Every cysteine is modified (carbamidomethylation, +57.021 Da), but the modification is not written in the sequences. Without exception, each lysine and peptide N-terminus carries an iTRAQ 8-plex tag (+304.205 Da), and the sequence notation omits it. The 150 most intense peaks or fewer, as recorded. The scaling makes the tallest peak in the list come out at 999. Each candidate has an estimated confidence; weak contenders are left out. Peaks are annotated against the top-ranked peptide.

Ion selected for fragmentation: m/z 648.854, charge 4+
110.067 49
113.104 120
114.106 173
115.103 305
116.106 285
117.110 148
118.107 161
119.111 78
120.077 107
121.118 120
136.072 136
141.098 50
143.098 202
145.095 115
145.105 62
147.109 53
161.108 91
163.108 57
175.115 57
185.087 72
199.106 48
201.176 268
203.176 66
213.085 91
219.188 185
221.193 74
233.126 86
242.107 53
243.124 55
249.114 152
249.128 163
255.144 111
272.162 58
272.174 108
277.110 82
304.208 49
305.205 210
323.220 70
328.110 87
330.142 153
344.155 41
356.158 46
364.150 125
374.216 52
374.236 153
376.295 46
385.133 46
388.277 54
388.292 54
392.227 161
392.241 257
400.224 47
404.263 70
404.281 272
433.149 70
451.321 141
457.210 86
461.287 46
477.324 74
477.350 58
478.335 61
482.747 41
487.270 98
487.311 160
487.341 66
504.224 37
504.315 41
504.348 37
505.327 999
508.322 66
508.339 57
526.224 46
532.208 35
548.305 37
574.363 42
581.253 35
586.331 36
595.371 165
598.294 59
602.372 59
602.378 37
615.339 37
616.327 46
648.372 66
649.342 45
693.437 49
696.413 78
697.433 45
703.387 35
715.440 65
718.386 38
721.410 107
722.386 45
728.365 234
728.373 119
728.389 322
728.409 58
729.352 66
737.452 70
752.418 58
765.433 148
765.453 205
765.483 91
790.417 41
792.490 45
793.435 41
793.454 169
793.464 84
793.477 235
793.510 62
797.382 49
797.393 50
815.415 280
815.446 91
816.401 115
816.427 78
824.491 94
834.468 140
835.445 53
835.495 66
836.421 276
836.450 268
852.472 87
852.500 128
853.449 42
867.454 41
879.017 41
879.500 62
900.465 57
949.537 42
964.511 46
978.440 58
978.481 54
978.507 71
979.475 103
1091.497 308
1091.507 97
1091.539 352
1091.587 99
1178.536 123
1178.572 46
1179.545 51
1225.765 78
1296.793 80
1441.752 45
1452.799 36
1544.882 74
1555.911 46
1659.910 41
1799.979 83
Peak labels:
451.321	y_1 +K
508.339	y_2 +G
595.371	y_3 +S
696.413	y_4 +T
793.477	y_5 +P
1225.765	y_6 +K
715.440	y_8++ +GF
1544.882	y_9 +D
1659.910	y_10 +D
586.331	y_11+++ +P
404.281	b_1 +V
505.327	b_2 +T
721.410	b_4 +SE
836.421	b_5 +D
900.465	b_11++
487.311	b_2-H2O
703.387	b_4-H2O
477.324	a_2
385.133	internal-PDDG
752.418	internal-DGFK
113.104	reporter ion
114.106	reporter ion
115.103	reporter ion
116.106	reporter ion
117.110	reporter ion
118.107	reporter ion
119.111	reporter ion
121.118	reporter ion
Top hit: VTSEDPDDGFKPTSGK - secure, 99%
PTMs: only the fixed ones
Theoretical neutral mass: 2591.3847 Da
Explained intensity: 29%
Neutral mass: 2591.387 Da
Residues the ladder does not order: S3-E4, G9-F10

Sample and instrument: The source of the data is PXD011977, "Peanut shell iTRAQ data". The material is from Arachis hypogaea. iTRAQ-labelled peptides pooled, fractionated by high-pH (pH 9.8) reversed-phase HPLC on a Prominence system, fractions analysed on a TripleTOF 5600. Recorded for this sample: run type: fraction series; material: shell; extract: high-pH reversed-phase peptide fraction; itraq channels: mixed treatment conditions. Proteolytic enzyme: trypsin. Instrument of acquisition: TripleTOF 5600.